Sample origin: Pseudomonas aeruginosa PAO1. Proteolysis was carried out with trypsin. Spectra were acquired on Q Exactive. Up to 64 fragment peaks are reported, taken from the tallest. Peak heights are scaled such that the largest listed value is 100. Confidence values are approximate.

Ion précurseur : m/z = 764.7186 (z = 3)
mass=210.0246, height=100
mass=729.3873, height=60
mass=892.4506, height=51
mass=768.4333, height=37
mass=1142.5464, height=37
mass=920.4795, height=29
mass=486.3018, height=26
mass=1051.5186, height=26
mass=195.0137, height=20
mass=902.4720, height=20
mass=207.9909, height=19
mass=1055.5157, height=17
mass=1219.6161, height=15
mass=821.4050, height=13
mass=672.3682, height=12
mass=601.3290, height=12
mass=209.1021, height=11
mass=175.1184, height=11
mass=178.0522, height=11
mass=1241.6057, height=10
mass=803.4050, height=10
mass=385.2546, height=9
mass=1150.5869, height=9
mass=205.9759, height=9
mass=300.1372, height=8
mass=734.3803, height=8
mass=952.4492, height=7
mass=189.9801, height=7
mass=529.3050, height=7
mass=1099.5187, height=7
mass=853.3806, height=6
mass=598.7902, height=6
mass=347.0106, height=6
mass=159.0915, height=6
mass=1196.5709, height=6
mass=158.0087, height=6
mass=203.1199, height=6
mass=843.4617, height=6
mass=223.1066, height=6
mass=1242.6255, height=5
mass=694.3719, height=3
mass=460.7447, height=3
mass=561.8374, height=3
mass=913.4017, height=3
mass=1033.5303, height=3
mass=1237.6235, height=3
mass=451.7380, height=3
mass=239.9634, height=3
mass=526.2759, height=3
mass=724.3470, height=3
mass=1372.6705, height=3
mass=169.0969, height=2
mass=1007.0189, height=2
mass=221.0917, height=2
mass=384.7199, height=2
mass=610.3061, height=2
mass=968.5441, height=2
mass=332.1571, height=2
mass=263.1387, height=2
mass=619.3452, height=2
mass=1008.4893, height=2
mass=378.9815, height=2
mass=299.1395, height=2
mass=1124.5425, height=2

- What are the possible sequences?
  AHPSILDSVMVSYYGADTPLR (prob. 99%)

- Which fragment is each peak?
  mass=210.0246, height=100 [n/a]
mass=729.3873, height=60 [y7]
mass=892.4506, height=51 [y8]
mass=768.4333, height=37 [n/a]
mass=1142.5464, height=37 [y10]
mass=920.4795, height=29 [b9]
mass=486.3018, height=26 [y4]
mass=1051.5186, height=26 [b10]
mass=195.0137, height=20 [n/a]
mass=902.4720, height=20 [b9-H2O]
mass=207.9909, height=19 [n/a]
mass=1055.5157, height=17 [y9]
mass=1219.6161, height=15 [b12-H2O]
mass=821.4050, height=13 [b8]
mass=672.3682, height=12 [y6]
mass=601.3290, height=12 [y5]
mass=209.1021, height=11 [b2]
mass=175.1184, height=11 [y1]
mass=178.0522, height=11 [n/a]
mass=1241.6057, height=10 [y11]
mass=803.4050, height=10 [b8-H2O]
mass=385.2546, height=9 [y3]
mass=1150.5869, height=9 [b11]
mass=205.9759, height=9 [n/a]
mass=300.1372, height=8 [n/a]
mass=734.3803, height=8 [b7]
mass=952.4492, height=7 [n/a]
mass=189.9801, height=7 [n/a]
mass=529.3050, height=7 [n/a]
mass=1099.5187, height=7 [n/a]
mass=853.3806, height=6 [n/a]
mass=598.7902, height=6 [n/a]
mass=347.0106, height=6 [n/a]
mass=159.0915, height=6 [n/a]
mass=1196.5709, height=6 [n/a]
mass=158.0087, height=6 [n/a]
mass=203.1199, height=6 [n/a]
mass=843.4617, height=6 [n/a]
mass=223.1066, height=6 [n/a]
mass=1242.6255, height=5 [n/a]
mass=694.3719, height=3 [n/a]
mass=460.7447, height=3 [b9++]
mass=561.8374, height=3 [n/a]
mass=913.4017, height=3 [n/a]
mass=1033.5303, height=3 [n/a]
mass=1237.6235, height=3 [b12]
mass=451.7380, height=3 [b9-H2O++]
mass=239.9634, height=3 [n/a]
mass=526.2759, height=3 [n/a]
mass=724.3470, height=3 [n/a]
mass=1372.6705, height=3 [n/a]
mass=169.0969, height=2 [n/a]
mass=1007.0189, height=2 [n/a]
mass=221.0917, height=2 [internal-YG]
mass=384.7199, height=2 [n/a]
mass=610.3061, height=2 [b12-H2O++]
mass=968.5441, height=2 [n/a]
mass=332.1571, height=2 [n/a]
mass=263.1387, height=2 [n/a]
mass=619.3452, height=2 [n/a]
mass=1008.4893, height=2 [n/a]
mass=378.9815, height=2 [n/a]
mass=299.1395, height=2 [n/a]
mass=1124.5425, height=2 [y10-H2O]

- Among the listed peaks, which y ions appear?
  y1, y3, y4, y5, y6, y7, y8, y9, y10 and y11.

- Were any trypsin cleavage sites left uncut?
  Zero missed sites.

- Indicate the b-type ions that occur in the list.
  b2, b7, b8, b9, b10, b11 and b12.

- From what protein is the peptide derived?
  Ribosome-recycling factor (frr, O82853), residues 32 to 52.